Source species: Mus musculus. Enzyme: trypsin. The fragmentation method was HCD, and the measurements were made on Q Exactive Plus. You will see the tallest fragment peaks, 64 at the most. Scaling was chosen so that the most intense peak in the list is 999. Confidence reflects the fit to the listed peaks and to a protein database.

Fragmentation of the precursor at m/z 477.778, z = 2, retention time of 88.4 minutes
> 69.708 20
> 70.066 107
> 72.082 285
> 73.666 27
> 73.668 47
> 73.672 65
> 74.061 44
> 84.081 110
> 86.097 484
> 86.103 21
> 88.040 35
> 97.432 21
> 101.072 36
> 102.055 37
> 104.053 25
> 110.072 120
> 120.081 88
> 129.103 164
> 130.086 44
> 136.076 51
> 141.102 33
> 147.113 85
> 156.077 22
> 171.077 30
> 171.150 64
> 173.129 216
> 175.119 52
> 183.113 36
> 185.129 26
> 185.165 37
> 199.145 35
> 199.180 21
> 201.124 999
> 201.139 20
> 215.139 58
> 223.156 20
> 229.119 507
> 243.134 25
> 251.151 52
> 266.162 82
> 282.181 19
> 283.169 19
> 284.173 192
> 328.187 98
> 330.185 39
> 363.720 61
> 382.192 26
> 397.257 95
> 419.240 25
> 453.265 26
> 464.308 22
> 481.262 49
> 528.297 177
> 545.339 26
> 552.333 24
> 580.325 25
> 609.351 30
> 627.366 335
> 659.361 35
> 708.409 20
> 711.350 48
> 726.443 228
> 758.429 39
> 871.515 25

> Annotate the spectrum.
y1 +K: 147.113
y2 +H: 284.173
y3 +L: 397.257
y4 +M: 528.297
y5 +V: 627.366
y6 +V: 726.443
y6 2+: 363.720
b2 +DL: 229.119
b3 +V: 328.187
y1-H2O: 129.103
y1-NH3: 130.086
y2-H2O: 266.162
a1: 88.040
a2: 201.124
VV-CO internal: 171.150
VV internal: 199.145
LH-CO internal: 223.156
LH internal: 251.151
VVM internal: 330.185
MLH internal: 382.192
VMLH internal: 481.262
V immonium: 72.082
K-NH3 immonium: 84.081
L/I immonium: 86.097
M immonium: 104.053
H immonium: 110.072

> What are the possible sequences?
DLVVMLHK
Match probability: 99%

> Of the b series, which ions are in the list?
b2 and b3.

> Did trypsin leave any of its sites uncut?
Missed sites: 0.

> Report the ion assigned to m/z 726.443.
What appears at m/z 726.443 is y6, namely the last 6 residues (VVMLHK), charge 1+.